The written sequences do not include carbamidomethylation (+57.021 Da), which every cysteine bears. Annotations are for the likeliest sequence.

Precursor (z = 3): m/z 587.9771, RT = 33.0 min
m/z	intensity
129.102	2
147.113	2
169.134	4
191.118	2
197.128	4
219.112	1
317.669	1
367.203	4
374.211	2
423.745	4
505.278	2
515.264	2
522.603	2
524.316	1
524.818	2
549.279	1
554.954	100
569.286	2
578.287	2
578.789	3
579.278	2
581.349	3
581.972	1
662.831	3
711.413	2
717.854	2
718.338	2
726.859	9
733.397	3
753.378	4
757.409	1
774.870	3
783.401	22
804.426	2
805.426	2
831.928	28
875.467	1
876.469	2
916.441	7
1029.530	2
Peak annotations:
mz,ion
147.113,y1 +K
753.378,y6
916.441,y7 +Y
1029.530,y8 +L
515.264,y8²⁺
662.831,y11²⁺ +SAH
726.859,y12²⁺ +Q
783.401,y13²⁺ +L
522.603,y13³⁺
831.928,y14²⁺ +P
554.954,y14³⁺
197.128,b2 +VP
733.397,b7
367.203,b7²⁺
423.745,b8²⁺ +L
505.278,b9²⁺ +Y
129.102,y1-H2O
717.854,y12-H2O²⁺
169.134,a2
581.972,prec-H2O³⁺
Likeliest peptide: VPLQSAHLYYNVTEK (very high, 99%)
Mods: none; Formula: C81H124N20O24; Monoisotopic mass: 1760.9097 Da; Bond coverage: 8 of 14; Measured neutral mass: 1760.909 Da; Stretches of unproven order: S5-H7, Y10-E14

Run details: Recorded for this sample: run type: standard. Dissociation method: HCD. No biological sample was used; the peptides were synthesised.